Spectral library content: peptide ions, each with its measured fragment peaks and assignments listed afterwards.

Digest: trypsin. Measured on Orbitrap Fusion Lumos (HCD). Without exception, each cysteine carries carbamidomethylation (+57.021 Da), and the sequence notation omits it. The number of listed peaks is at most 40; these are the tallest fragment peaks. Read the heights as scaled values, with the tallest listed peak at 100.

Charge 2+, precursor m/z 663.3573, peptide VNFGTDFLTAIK
  120.0804 / 81 (imm F)
  136.0754 / 13
  147.1123 / 16 (y1)
  169.0968 / 11
  175.1185 / 22
  178.2636 / 100
  183.1488 / 32
  186.1227 / 11 (a2)
  197.0915 / 12 (b2-NH3)
  199.1067 / 9
  211.1433 / 11
  214.1180 / 40 (b2)
  227.1022 / 11
  234.1228 / 10
  245.0766 / 9
  253.0927 / 15
  260.1964 / 8 (y2)
  267.1479 / 8
  288.2019 / 12
  417.2147 / 8
  417.2456 / 8
  546.2871 / 32
  640.8311 / 8
  643.2168 / 10
  645.3552 / 32
  741.4254 / 19
  742.4274 / 30
  753.1220 / 9
  773.4149 / 30
  791.2651 / 20
  807.4592 / 16 (y7)
  902.4552 / 19
  908.5044 / 12 (y8)
  938.3331 / 26
  965.5280 / 51 (y9)
  1043.5925 / 14
  1049.5239 / 14
  1112.5952 / 44 (y10)
  1114.6254 / 43
  1224.9862 / 9
Assignment confidence: 99%

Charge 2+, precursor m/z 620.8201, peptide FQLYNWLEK
  120.0803 / 30 (imm F)
  136.0752 / 8 (imm Y)
  157.1330 / 21
  165.1017 / 14
  169.1329 / 10
  175.1183 / 6
  178.2633 / 42
  185.1278 / 16
  197.1280 / 6
  259.1070 / 7 (b2-NH3)
  260.1060 / 5
  276.1337 / 19 (b2)
  276.1550 / 4 (y2)
  353.7220 / 6
  409.2175 / 5
  416.2255 / 8
  507.2677 / 4
  538.2802 / 4 (y8-H2O^2+)
  578.3029 / 5
  635.3249 / 26
  686.3846 / 5
  689.3606 / 5 (y5)
  704.3449 / 5
  706.4342 / 18
  734.3922 / 8
  814.4185 / 5
  817.4278 / 13
  831.4448 / 100
  838.4335 / 9
  838.9327 / 12
  845.4199 / 11
  852.4232 / 17 (y6)
  873.9508 / 6
  874.4537 / 15
  888.4612 / 12
  916.4591 / 8
  944.5298 / 7
  965.5065 / 28
  1057.6178 / 5
  1067.5990 / 7
Assignment confidence: 99%

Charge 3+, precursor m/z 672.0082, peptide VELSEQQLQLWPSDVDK
  159.0911 / 38 (imm W)
  178.2605 / 15
  178.2703 / 7
  201.1226 / 14 (a2)
  216.0972 / 5
  229.1175 / 20 (b2)
  242.1490 / 8 (internal QL)
  257.1234 / 5 (internal QQ)
  262.1386 / 5 (y2)
  300.1184 / 10 (internal PSD)
  330.6629 / 7 (y6^2+)
  342.2014 / 9 (b3)
  353.1808 / 4
  361.2069 / 6 (y3)
  371.1910 / 5
  399.1857 / 7 (internal PSDV)
  407.6996 / 7
  415.1891 / 6 (y7-NH3^2+)
  429.2331 / 4 (b4)
  514.2126 / 12 (internal PSDVD)
  558.2770 / 4 (b5)
  563.2656 / 9 (y5)
  586.2814 / 8
  642.3071 / 5 (y6-H2O)
  660.3184 / 100 (y6)
  686.3359 / 6 (b6)
  814.3929 / 19 (b7)
  827.4231 / 5
  828.3881 / 4 (y7-H2O)
  846.3968 / 39 (y7)
  877.8999 / 4
  899.4060 / 4
  909.4631 / 4 (b8-H2O)
  927.4781 / 9 (b8)
  959.4808 / 21 (y8)
  1055.5311 / 8 (b9)
  1070.5165 / 10 (y9-NH3)
  1087.5380 / 10 (y9)
  1168.6224 / 6 (b10)
  1200.6241 / 5 (y10)
Assignment confidence: 99%

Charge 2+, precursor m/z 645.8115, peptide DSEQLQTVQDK
  129.0657 / 9
  129.1021 / 8 (y1-H2O)
  147.1125 / 13 (y1)
  173.1280 / 9
  175.0708 / 31 (a2)
  178.2659 / 54
  185.0556 / 17 (b2-H2O)
  199.0709 / 18
  203.0660 / 21 (b2)
  214.1539 / 8 (internal QL-CO)
  240.0974 / 26 (internal EQ-H2O)
  242.1491 / 13 (internal QL)
  258.1078 / 24 (internal EQ)
  262.1393 / 37 (y2)
  296.0886 / 7
  314.0976 / 61 (b3-H2O)
  331.1248 / 7
  332.1084 / 19 (b3)
  349.1356 / 20
  353.1813 / 12
  372.1871 / 17 (y3-H2O)
  373.1711 / 31 (y3-NH3)
  390.1979 / 50 (y3)
  442.1580 / 11 (b4-H2O)
  460.1671 / 31 (b4)
  471.2557 / 16 (y4-H2O)
  489.2669 / 42 (y4)
  528.7741 / 12
  555.2393 / 12 (b5-H2O)
  573.2507 / 21 (b5)
  590.3139 / 94 (y5)
  700.3581 / 16 (y6-H2O)
  701.3474 / 41 (y6-NH3)
  718.3724 / 96 (y6)
  796.4180 / 8
  831.4561 / 100 (y7)
  942.4894 / 24 (y8-NH3)
  959.5121 / 45 (y8)
  1053.5177 / 9
  1088.5542 / 12 (y9)
Assignment confidence: 99%